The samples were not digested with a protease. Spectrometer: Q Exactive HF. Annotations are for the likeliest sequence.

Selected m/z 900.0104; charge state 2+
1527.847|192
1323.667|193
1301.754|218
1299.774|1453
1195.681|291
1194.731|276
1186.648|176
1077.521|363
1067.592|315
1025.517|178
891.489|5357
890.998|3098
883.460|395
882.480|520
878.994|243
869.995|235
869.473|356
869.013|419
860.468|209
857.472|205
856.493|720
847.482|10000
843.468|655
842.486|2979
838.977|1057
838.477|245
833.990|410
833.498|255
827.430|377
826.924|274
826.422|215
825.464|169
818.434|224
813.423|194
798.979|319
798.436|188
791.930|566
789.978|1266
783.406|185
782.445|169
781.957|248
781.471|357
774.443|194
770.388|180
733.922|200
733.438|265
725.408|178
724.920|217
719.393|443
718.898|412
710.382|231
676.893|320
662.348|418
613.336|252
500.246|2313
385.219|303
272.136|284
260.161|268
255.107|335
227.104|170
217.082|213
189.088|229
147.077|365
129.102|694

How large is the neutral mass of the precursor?
First m/z − 1.00728, then × 2: 1798.006 Da.

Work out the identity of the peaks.
1299.774 -> y12; 842.486 -> y15^2 +RID; 272.136 -> b2 +DR; 385.219 -> b3 +I; 500.246 -> b4 +D; 613.336 -> b5 +I; 676.893 -> b12^2; 733.438 -> b13^2 +L; 789.978 -> b14^2 +I; 847.482 -> b15^2 +D; 833.498 -> y15-18^2; 833.990 -> y15-17^2; 255.107 -> b2-17; 724.920 -> b13-17^2; 781.471 -> b14-17^2; 838.477 -> b15-18^2; 838.977 -> b15-17^2; 890.998 -> prec-18^2; 891.489 -> prec-17^2

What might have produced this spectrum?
{"DRIDIANARAKKLIDS": "99%"}

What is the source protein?
Synaptosomal-associated protein 23 (SNAP23, O00161), residues 196 to 211.

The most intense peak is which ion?
The peak at m/z 847.482 comes from b15^2, that is, the first 15 residues (DRIDIANARAKKLID), charge 2+.

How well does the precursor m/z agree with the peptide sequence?
That is an error of +0.1 ppm, since the calculated m/z is 900.0103.

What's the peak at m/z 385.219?
That's b3 at m/z 385.219, in other words the first 3 residues (DRI), charge 1+.